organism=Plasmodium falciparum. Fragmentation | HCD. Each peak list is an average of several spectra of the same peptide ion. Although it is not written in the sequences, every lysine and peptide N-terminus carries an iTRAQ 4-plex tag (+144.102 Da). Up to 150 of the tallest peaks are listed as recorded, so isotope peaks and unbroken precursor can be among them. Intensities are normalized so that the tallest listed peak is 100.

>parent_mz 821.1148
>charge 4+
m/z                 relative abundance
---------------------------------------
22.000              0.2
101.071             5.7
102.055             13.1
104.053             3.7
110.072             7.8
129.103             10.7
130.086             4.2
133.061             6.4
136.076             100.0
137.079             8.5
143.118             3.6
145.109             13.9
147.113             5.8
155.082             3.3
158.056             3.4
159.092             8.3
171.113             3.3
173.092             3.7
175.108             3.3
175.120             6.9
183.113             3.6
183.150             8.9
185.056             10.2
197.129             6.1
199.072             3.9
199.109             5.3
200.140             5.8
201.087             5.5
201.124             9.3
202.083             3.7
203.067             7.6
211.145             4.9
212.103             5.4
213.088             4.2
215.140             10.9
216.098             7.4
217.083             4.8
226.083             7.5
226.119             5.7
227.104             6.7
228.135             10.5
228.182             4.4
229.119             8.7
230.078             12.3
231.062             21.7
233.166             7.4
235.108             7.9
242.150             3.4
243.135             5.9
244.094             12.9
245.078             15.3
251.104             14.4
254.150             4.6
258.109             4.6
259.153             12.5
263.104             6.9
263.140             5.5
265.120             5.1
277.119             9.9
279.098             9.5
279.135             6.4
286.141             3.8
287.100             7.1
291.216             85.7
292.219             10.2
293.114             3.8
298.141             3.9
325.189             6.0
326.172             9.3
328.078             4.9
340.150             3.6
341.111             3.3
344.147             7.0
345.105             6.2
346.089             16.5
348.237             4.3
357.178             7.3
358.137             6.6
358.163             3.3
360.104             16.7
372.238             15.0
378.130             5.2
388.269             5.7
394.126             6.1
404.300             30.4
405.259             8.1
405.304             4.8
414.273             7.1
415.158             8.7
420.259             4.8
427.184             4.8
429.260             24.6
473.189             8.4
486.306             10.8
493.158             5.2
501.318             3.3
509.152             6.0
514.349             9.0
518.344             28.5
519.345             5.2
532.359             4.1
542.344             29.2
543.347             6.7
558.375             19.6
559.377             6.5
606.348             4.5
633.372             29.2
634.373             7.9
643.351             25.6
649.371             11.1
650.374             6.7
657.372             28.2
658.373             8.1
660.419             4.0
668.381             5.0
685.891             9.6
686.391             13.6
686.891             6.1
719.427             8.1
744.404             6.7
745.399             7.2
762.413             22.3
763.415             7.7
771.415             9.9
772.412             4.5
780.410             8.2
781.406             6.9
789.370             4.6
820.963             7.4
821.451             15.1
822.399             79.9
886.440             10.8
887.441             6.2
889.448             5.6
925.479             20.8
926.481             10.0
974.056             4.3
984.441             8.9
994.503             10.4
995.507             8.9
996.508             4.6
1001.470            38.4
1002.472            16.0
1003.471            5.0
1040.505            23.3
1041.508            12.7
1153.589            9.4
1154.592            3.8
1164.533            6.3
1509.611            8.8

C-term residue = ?
Lysine, K.

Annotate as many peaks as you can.
y1 +K at 291.216; y2 +L at 404.300; y3 +N at 518.344; y4 +D at 633.372; y5 +E at 762.413; y6 +Y at 925.479; y7 +D at 1040.505; y8 +L at 1153.589; b1 +N at 259.153; b2 +L at 372.238; b3 +G at 429.260; b4 +L at 542.344; b5 +D at 657.372; b6 +N at 771.415; b7 +D at 886.440; b8 +D at 1001.470; b9 +Y at 1164.533; b12 +DDD at 1509.611; y3-NH3 at 501.318; y5-H2O at 744.404; b8-NH3 at 984.441; a4 at 514.349; int(LG-CO) at 143.118; int(LG) at 171.113; int(NL-CO) at 200.140; int(LD-CO) at 201.124; int(DN-CO) at 202.083; int(DD-CO) at 203.067; int(EL-CO) at 215.140; int(DE-CO) at 217.083; int(NL) at 228.135; int(LD) at 229.119; int(DN) at 230.078; int(DD) at 231.062; int(DF-CO) at 235.108; int(EL) at 243.135; int(DE) at 245.078; int(DY-CO) at 251.104; int(DF) at 263.104; int(YE-CO) at 265.120; int(DY) at 279.098; int(GLD) at 286.141; int(YE) at 293.114; int(DEL-H2O) at 340.150; int(IDD) at 344.147; int(DND) at 345.105; int(DDD) at 346.089; int(DEL) at 358.163; int(DDE) at 360.104; int(DDF) at 378.130; int(DDY) at 394.126; int(IDDE) at 473.189; int(DDDF) at 493.158; int(DDYD) at 509.152; imm(E) at 102.055; imm(Y) at 136.076; whole tag at 145.109; imm(Y) 13C at 137.079; y1 13C at 292.219; y2 13C at 405.304; y3 13C at 519.345; b4 13C at 543.347; y4 13C at 634.373; b5 13C at 658.373; y5 13C at 763.415; b6 13C at 772.412; b7 13C at 887.441; y6 13C at 926.481; b8 13C at 1002.472; b8 13C2 at 1003.471; y7 13C at 1041.508; y8 13C at 1154.592

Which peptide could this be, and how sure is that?
NLGLDNDDYDDDFIDDELDYEDNLK
Probability correct: 99%
Lower-ranked matches: -

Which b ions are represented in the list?
b1, b2, b3, b4, b5, b6, b7, b8, b9 and b12.

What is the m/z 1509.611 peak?
mz=1509.611; ion=b12; description=the first 12 residues (NLGLDNDDYDDD), charge 1+

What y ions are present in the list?
y1, y2, y3, y4, y5, y6, y7 and y8.